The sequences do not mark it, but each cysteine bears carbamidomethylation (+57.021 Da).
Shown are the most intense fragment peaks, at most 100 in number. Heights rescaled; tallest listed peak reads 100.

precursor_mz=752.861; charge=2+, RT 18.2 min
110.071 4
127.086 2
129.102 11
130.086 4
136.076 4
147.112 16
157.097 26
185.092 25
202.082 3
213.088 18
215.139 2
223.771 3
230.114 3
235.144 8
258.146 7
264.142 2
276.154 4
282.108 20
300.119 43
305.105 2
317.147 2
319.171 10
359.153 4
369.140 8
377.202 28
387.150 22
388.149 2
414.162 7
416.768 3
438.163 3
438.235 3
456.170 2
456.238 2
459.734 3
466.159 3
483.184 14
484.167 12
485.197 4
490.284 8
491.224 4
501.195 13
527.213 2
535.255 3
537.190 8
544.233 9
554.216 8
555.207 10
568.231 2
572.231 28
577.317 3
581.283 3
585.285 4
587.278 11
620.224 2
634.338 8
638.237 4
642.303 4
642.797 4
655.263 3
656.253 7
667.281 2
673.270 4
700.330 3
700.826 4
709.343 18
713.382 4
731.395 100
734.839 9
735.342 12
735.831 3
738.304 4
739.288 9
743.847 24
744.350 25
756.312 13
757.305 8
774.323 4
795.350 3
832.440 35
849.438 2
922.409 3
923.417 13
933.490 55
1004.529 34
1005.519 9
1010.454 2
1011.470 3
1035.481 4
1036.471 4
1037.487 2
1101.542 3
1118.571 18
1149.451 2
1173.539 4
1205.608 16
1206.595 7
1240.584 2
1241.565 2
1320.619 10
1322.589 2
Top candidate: SPDSNATTPGSITEK
Est. probability: 99%
Modified residues: none
Chemical formula: C61H101N17O27
Theoretical neutral mass: 1503.7053 Da
Matched intensity: 78%
Bond coverage: 14 of 14
Order not shown by the fragments: none
Peak identities: 129.102 y1-18, 130.086 y1-17, 147.112 y1, 157.097 a2, 185.092 b2, 202.082 int. SN, 213.088 int. PD, 215.139 int. IT, 258.146 y2-18, 276.154 y2, 282.108 b3-18, 300.119 b3, 359.153 a4, 369.140 b4-18, 377.202 y3, 387.150 b4, 388.149 int. DSNA, 414.162 int. PDSN, 483.184 b5-18, 484.167 b5-17, 485.197 int. PDSNA, 490.284 y4, 501.195 b5, 544.233 a6, 554.216 b6-18, 555.207 b6-17, 572.231 b6, 577.317 y5, 585.285 int. PGSITE, 634.338 y6, 655.263 b7-18, 656.253 b7-17, 673.270 b7, 700.330 y14-18(2+), 700.826 y14-17(2+), 709.343 y14(2+), 713.382 y7-18, 731.395 y7, 743.847 precursor-18(2+), 744.350 precursor-17(2+), 756.312 b8-18, 757.305 b8-17, 774.323 b8, 832.440 y8, 933.490 y9, 1004.529 y10, 1101.542 y11-17, 1118.571 y11, 1205.608 y12, 1320.619 y13

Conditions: This one is from Psylliodes chrysocephalus. The sample: material: whole body, adult females (pool of 4). For digestion, trypsin was used. MS2 spectra: HCD, acquired on Q Exactive.